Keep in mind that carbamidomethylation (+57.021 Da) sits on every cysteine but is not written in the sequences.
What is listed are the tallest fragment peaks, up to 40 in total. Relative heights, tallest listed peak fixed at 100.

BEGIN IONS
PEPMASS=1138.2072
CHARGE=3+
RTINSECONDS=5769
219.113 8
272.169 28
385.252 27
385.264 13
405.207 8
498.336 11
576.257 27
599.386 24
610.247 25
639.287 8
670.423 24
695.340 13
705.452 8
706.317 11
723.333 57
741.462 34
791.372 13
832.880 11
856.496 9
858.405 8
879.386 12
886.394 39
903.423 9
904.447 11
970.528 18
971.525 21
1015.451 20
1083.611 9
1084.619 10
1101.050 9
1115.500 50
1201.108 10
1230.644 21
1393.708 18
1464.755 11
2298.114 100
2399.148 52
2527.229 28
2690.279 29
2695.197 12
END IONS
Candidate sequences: {"AFEFDIYQTPFM[+15.9949]VGAAGSAYM[+15.9949]INDAATILPR": "99%"}
Mods: oxidation on M12 and oxidation on M21; Elemental formula: C155H230N36O47S2; Matched intensity: 79%; Bond coverage: 18 of 30; From protein: Vitellogenin-like (LOC113039913, A0A6P6J7D4); Measured neutral mass: 3411.600 Da
Assignments: 272.169 -> y2 | 385.252 -> y3 | 498.336 -> y4 | 599.386 -> y5 | 670.423 -> y6 | 741.462 -> y7 | 970.528 -> y9 | 1083.611 -> y10 | 1230.644 -> y11 | 1393.708 -> y12 | 1464.755 -> y13 | 904.447 -> y18++ | 2298.114 -> y22 | 2399.148 -> y23 | 2527.229 -> y24 | 2690.279 -> y25 | 219.113 -> b2 | 610.247 -> b5 | 723.333 -> b6 | 886.394 -> b7 | 1115.500 -> b9 | 695.340 -> a6 | 858.405 -> a7 | 971.525 -> y9 M+1 | 1084.619 -> y10 M+1

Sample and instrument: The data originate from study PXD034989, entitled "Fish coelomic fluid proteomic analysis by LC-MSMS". Whole fluids stacked on NuPAGE gel and in-gel trypsin digested; HPLC fractions digested in solution. nanoLC on Aurora C18 column with 120 min (fluids) or 40 min (fractions) gradient, timsTOF Pro PASEF DDA. Proteolytic enzyme: trypsin. The experiment used timsTOF Pro as its mass spectrometer.